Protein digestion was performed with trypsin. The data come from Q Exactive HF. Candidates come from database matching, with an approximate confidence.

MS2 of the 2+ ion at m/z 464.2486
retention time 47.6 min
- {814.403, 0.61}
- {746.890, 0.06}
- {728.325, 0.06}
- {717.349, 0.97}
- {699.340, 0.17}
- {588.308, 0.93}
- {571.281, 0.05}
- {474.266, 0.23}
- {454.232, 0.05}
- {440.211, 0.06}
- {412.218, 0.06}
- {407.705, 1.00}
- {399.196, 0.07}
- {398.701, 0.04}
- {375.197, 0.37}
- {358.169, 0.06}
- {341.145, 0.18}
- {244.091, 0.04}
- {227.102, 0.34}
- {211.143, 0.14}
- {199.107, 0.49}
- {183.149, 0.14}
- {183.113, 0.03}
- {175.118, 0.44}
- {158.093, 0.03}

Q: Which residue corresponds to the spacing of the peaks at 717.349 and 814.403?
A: Spacing 97.054 -> proline (P), residue mass 97.053.

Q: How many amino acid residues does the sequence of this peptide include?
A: Peptide length = 8 residues.

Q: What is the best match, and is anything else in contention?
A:
- LPENVAER: near certain, 99%

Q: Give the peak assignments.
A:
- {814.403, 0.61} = y7
- {746.890, 0.06} = ?
- {728.325, 0.06} = ?
- {717.349, 0.97} = y6
- {699.340, 0.17} = y6-H2O
- {588.308, 0.93} = y5
- {571.281, 0.05} = y5-NH3
- {474.266, 0.23} = y4
- {454.232, 0.05} = b4
- {440.211, 0.06} = int(PENV)
- {412.218, 0.06} = ?
- {407.705, 1.00} = y7^2
- {399.196, 0.07} = y7-NH3^2
- {398.701, 0.04} = y7-H2O^2
- {375.197, 0.37} = y3
- {358.169, 0.06} = y3-NH3
- {341.145, 0.18} = int(PEN)
- {244.091, 0.04} = int(EN)
- {227.102, 0.34} = int(PE)
- {211.143, 0.14} = b2
- {199.107, 0.49} = int(PE-CO)
- {183.149, 0.14} = a2
- {183.113, 0.03} = ?
- {175.118, 0.44} = y1
- {158.093, 0.03} = y1-NH3

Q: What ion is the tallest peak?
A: Assignment for m/z 407.705: y7^2, i.e. the last 7 residues (PENVAER), charge 2+.